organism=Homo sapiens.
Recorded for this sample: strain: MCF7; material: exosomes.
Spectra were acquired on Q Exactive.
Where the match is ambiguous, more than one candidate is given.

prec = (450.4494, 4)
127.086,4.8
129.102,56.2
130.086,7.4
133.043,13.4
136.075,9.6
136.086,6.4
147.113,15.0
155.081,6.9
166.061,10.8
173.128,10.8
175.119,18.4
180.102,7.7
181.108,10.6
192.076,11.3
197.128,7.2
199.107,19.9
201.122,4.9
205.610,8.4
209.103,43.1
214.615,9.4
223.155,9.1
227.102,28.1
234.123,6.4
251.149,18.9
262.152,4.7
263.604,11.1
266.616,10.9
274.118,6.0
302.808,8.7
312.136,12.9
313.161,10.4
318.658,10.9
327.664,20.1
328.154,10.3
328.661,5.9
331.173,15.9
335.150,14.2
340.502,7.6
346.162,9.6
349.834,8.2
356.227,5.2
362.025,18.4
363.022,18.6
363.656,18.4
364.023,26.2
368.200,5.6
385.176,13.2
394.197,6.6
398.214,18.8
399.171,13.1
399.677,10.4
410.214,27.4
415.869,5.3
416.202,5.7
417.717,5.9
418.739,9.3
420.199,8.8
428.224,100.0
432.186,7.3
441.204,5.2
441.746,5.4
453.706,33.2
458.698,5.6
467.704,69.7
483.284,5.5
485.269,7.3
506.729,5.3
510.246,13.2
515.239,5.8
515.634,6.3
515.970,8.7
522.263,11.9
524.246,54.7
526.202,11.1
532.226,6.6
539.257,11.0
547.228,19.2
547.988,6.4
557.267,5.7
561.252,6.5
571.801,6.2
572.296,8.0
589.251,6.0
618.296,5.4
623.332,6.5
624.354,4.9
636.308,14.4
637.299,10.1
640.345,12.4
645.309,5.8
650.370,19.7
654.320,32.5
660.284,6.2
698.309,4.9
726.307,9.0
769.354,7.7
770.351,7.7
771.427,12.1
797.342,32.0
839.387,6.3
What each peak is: y(1) 175.119, y(2) 262.152, y(4) 526.202, y(4)^2 263.604, b(2) 209.103, b(3) 346.162, b(5) 532.226, b(5)^2 266.616, b(7) 660.284, b(8) 797.342, b(8)^2 399.171, b(9)^2 467.704, b(9)^3 312.136, b(10)^2 524.246, b(10)^3 349.834, b(12)^2 637.299, y(3)-H3PO4 331.173, y(4)-H3PO4 428.224, y(4)-H3PO4^2 214.615, y(5)-H3PO4 557.267, y(6)-H3PO4 654.320, y(6)-H3PO4^2 327.664, y(9)-H2O^2 561.252, b(3)-H2O 328.154, b(4)-H2O 385.176, b(9)-H2O^2 458.698, b(10)-H2O^2 515.239, a(2) 181.108, a(8) 769.354, int. PE-CO 199.107, int. HL-CO 223.155, int. PE 227.102, int. HL 251.149, int. HHLP 485.269, b(8)^2 M+1 399.677, a(8) M+1 770.351
Sequence: AHHGEAGHHLPEPS[+79.9663]SR
Certainty: medium, 65%
Also possible: AHHGEAGHHLPEPSS[+79.9663]R, very low, 35%
Taxon: Homo sapiens; Measured neutral mass: 1797.768 Da